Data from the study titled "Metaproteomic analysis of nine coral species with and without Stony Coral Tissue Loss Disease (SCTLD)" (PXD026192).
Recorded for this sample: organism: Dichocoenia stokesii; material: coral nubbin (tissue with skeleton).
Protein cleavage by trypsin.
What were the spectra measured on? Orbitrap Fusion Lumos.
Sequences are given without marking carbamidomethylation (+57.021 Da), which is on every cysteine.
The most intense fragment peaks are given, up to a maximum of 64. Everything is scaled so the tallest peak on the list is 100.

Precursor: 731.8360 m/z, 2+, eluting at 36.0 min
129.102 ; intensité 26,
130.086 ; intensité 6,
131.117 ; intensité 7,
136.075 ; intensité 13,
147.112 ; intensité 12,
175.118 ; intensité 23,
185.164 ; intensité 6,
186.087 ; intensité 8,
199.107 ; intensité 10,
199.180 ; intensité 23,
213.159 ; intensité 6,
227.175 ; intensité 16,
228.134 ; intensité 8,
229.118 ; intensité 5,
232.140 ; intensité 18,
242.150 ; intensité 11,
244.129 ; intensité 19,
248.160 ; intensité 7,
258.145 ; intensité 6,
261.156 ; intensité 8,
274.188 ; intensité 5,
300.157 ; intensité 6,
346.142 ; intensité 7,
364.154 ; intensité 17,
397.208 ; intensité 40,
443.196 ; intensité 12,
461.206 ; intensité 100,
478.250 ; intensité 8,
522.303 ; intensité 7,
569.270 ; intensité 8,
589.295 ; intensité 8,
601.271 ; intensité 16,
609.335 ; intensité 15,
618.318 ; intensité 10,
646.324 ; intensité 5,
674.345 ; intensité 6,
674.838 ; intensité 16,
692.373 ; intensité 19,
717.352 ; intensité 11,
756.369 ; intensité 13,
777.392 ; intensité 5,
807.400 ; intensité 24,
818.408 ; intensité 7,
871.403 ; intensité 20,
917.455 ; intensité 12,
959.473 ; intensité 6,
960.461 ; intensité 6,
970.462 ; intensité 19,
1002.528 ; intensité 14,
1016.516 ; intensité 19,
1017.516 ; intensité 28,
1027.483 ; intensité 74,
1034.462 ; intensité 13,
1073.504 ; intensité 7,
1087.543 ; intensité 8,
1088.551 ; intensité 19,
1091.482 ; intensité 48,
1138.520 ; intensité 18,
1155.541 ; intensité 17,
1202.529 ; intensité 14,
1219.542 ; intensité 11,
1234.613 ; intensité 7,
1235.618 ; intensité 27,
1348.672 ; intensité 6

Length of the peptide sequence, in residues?
The peptide has 13 residues.

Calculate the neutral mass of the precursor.
The neutral mass is 1461.657 Da, from (m/z − 1.00728) × 2.

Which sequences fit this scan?
1. SGVQGYDM[+15.9949]STFVR, probability 0.99

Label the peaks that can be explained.
175.118 -> y1; 274.188 -> y2; 522.303 -> y4; 609.335 -> y5; 756.369 -> y6; 871.403 -> y7; 1034.462 -> y8; 1091.482 -> y9; 1219.542 -> y10; 244.129 -> b3; 692.373 -> y6-CH4SO; 807.400 -> y7-CH4SO; 970.462 -> y8-CH4SO; 1027.483 -> y9-CH4SO; 1155.541 -> y10-CH4SO; 601.271 -> y10-H2O(2+); 136.075 -> imm(Y)